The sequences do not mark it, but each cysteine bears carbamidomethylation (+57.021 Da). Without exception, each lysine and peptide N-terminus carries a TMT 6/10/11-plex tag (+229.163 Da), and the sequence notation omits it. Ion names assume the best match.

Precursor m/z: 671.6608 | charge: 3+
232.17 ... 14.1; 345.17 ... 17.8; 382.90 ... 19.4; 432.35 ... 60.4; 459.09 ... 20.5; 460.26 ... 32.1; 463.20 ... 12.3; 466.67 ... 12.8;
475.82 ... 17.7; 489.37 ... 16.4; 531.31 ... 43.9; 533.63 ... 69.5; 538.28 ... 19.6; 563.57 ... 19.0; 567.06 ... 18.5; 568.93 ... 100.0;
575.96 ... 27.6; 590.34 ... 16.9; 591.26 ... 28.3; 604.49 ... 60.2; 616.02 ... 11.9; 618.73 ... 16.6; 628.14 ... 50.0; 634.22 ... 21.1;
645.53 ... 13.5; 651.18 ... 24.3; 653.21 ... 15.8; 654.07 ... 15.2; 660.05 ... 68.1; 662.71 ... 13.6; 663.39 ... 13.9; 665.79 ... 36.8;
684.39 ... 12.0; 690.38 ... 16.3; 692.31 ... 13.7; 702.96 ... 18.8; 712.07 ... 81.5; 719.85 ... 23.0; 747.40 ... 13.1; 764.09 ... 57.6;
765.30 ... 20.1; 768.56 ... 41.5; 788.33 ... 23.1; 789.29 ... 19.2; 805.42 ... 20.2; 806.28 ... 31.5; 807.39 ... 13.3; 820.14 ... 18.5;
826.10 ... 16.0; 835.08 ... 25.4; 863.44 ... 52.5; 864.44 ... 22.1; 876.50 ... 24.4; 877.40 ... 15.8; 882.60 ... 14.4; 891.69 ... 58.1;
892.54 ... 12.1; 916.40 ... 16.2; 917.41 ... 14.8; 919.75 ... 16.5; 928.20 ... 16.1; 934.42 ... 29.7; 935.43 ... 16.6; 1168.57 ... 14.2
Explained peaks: y2 +GR 232.17; y3 +I 345.17; y4 +D 460.26; y5 +M 591.26; y6 +T 692.31; y7 +N 806.28; y9 +GA 934.42; y11^2 +SE 575.96; b5 863.44; b5^2 432.35; b8^2 +SEG 568.93; b9^2 +A 604.49; b11^2 +NT 712.07; b13^2 +MD 835.08; b14^2 +I 891.69; y7-18 788.33; y9-18 916.40; b3-17 634.22; b11-18^2 702.96; b12-18^2 768.56; b14-18^2 882.60; p-18^3 665.79; y7 iso1 807.39; b5 iso1 864.44; y9 iso1 935.43
Best hit: NCFIVSEGANTMDIGR (0.99)
Mods: only the fixed ones; Formula: C81[13C]4H138N23[15N]O28S2; Calculated mass: 2011.9658 Da; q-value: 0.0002; Protein match: 2-hydroxyacyl-CoA lyase 1 (Hacl1, Q8CHM7); Residues: 394-409

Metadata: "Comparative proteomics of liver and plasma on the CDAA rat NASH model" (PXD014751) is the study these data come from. Taxonomy: Rattus norvegicus. Recorded for this sample: strain: Han Wistar (RjHan:WI); time: 12 weeks on diet; diet: CDAA and CSAA animals mixed in one TMT plex. Proteolysis: trypsin. Recorded with CID fragmentation (instrument: Orbitrap Fusion Lumos). The fragment scans are low resolution (about ±0.5 m/z).